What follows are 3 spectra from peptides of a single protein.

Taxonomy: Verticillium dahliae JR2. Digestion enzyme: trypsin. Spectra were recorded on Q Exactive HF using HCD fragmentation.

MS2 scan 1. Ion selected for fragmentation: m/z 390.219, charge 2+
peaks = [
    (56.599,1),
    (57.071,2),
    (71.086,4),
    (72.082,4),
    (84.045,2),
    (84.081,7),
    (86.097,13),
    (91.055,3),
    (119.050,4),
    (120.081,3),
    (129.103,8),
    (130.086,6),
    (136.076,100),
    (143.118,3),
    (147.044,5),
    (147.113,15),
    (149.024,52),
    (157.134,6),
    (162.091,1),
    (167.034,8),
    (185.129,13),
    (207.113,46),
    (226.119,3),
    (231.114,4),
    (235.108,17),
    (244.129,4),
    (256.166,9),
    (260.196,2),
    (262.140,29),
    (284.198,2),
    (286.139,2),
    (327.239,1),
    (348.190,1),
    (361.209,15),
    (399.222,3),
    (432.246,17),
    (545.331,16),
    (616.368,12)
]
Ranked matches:
- YALAVDK	99%
What each peak is: 147.113 y1; 262.140 y2; 361.209 y3; 432.246 y4; 545.331 y5; 616.368 y6; 235.108 b2; 348.190 b3; 129.103 y1-H2O; 130.086 y1-NH3; 244.129 y2-H2O; 207.113 a2; 157.134 internal AL-CO; 185.129 internal AL; 256.166 internal ALA; 284.198 internal LAV; 286.139 internal AVD; 399.222 internal LAVD; 72.082 immonium V; 84.081 immonium K-NH3; 86.097 immonium L/I; 136.076 immonium Y

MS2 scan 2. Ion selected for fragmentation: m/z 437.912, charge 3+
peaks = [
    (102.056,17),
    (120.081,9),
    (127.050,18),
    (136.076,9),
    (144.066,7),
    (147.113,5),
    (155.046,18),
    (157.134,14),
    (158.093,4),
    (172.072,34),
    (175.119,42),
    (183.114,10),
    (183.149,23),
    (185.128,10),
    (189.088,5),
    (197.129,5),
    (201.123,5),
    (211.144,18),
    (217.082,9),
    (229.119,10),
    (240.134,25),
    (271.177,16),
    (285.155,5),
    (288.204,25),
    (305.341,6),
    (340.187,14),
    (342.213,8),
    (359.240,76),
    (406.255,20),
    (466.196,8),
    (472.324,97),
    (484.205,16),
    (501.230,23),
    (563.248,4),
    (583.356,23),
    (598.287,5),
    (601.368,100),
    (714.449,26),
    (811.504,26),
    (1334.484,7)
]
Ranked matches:
- GNIDTPLELAIR	90%
What each peak is: 175.119 y1; 288.204 y2; 359.240 y3; 472.324 y4; 601.368 y5; 714.449 y6; 811.504 y7; 406.255 y7++; 172.072 b2; 285.155 b3; 501.230 b5; 598.287 b6; 158.093 y1-NH3; 271.177 y2-NH3; 342.213 y3-NH3; 583.356 y5-H2O; 155.046 b2-NH3; 484.205 b5-NH3; 157.134 internal LA-CO; 183.149 internal PL-CO; 185.128 internal LA; 189.088 internal DT-CO; 201.123 internal ID-CO; 211.144 internal PL; 217.082 internal DT; 229.119 internal ID; 340.187 internal PLE; 102.056 immonium E

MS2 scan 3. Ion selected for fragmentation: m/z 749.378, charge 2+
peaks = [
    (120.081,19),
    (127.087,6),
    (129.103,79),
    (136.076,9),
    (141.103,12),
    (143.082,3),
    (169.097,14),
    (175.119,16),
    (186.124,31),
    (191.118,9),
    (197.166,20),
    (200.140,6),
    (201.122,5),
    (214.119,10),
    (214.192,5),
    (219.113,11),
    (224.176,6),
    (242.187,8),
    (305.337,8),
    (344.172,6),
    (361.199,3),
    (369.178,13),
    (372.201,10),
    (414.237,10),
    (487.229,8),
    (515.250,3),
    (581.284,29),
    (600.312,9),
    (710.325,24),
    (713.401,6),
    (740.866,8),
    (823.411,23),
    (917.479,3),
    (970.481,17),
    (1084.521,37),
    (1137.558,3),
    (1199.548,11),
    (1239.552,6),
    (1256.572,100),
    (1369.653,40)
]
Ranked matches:
- KIGDNFLEGYWR	99%
What each peak is: 175.119 y1; 361.199 y2; 581.284 y4; 710.325 y5; 823.411 y6; 970.481 y7; 1084.521 y8; 1199.548 y9; 1256.572 y10; 1369.653 y11; 242.187 b2; 414.237 b4; 917.479 b8; 1137.558 b10; 344.172 y2-NH3; 1239.552 y10-NH3; 224.176 b2-H2O; 214.192 a2; 740.866 prec-NH3++; 120.081 immonium F; 136.076 immonium Y

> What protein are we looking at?
Phosphoketolase (BJF96_g5862, A0A2J8DGH6).

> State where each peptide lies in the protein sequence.
KIGDNFLEGYWR (317-328), YALAVDK (404-410), GNIDTPLELAIR (743-754).

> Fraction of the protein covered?
The sequence coverage is 31 of 818 residues, equal to 4%.